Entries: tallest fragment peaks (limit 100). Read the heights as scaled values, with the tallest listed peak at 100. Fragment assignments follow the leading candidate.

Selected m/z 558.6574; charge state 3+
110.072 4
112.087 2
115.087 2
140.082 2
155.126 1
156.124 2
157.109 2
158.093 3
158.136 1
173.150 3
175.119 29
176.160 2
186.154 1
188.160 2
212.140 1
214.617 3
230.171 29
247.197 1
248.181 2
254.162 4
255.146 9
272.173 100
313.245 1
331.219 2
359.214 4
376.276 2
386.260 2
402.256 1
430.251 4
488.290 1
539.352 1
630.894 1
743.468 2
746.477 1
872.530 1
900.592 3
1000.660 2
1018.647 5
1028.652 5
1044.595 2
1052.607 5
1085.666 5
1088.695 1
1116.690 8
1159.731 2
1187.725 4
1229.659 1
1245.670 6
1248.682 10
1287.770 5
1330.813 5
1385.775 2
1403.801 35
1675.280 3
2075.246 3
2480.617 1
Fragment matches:
y1+ +R 175.119
y2+ +P 272.173
b1+ +(tmt)-E 359.214
b2+ +A 430.251
b4+ +LK(tmt) 900.592
b5+ +Q 1028.652
b8+ +SAT 1287.770
y1-H2O+ 157.109
y1-NH3+ 158.093
y2-H2O+ 254.162
y2-NH3+ 255.146
b9-NH3+ 1385.775
a1+ 331.219
a2+ 402.256
a5+ 1000.660
immonium R-NH3 112.087
cleaved tag 230.171
Possible sequences: {"(tmt)-EALK(tmt)QSATDPR": "near certain, 99%"}
Modifications: a TMT 6/10/11-plex tag on the N-terminus and a TMT 6/10/11-plex tag on K4 | Chemical formula: C66[13C]8H126N18[15N]2O23 | Theoretical neutral mass: 1672.9514 Da | Explained intensity: 60% | From protein: DNA replication licensing factor MCM4 (MCM4, P33991) | Residues: 767-777 | Organism: Homo sapiens | Precursor neutral mass: 1672.950 Da

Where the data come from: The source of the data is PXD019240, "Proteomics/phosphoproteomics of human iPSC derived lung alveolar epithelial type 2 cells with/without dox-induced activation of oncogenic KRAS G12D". The material is from Homo sapiens. Digest: trypsin. The instrument in this experiment was Q Exactive HF-X. Fragment peaks have been charge-reduced to 1+ wherever their charge could be determined.